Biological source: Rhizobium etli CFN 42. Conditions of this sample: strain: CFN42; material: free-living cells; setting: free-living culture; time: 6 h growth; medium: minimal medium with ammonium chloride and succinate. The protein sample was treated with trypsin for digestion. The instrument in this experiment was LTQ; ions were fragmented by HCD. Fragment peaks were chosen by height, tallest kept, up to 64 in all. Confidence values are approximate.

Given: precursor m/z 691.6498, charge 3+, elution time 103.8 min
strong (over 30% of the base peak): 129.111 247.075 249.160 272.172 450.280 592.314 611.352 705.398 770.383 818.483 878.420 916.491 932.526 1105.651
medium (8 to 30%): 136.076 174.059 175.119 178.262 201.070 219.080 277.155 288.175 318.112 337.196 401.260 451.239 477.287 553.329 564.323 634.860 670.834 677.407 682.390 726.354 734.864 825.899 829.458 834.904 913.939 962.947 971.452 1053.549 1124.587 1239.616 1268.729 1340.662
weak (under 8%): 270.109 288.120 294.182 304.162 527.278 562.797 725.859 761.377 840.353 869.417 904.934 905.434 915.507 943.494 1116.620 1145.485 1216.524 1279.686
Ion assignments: 175.12 (y1); 219.08 (a2); 247.08 (b2); 270.11 (int ASE-18); 272.17 (y2); 288.12 (int ASE); 318.11 (b3); 527.28 (y9(2+)); 562.80 (y10(2+)); 611.35 (y5); 670.83 (y12(2+)); 682.39 (y6); 725.86 (y13-18(2+)); 726.35 (y13-17(2+)); 734.86 (y13(2+)); 761.38 (y14-18(2+)); 770.38 (y14(2+)); 825.90 (y15-18(2+)); 829.46 (y7); 834.90 (y15(2+)); 869.42 (y16-18(2+)); 878.42 (y16(2+)); 904.93 (y17-18(2+)); 905.43 (y17-17(2+)); 913.94 (y17(2+)); 916.49 (y8); 962.95 (y18-17(2+)); 971.45 (y18(2+)); 1053.55 (y9); 1124.59 (y10); 1239.62 (y11); 1340.66 (y12)
Best hit: MDASEAQTDAHSFAPLEPR, 99%
Mods: none
Molecular formula: C87H133N25O32S
Mass error: +0.3 ppm
Bonds covered: 16 of 18
Residues the ladder does not order: P15-E17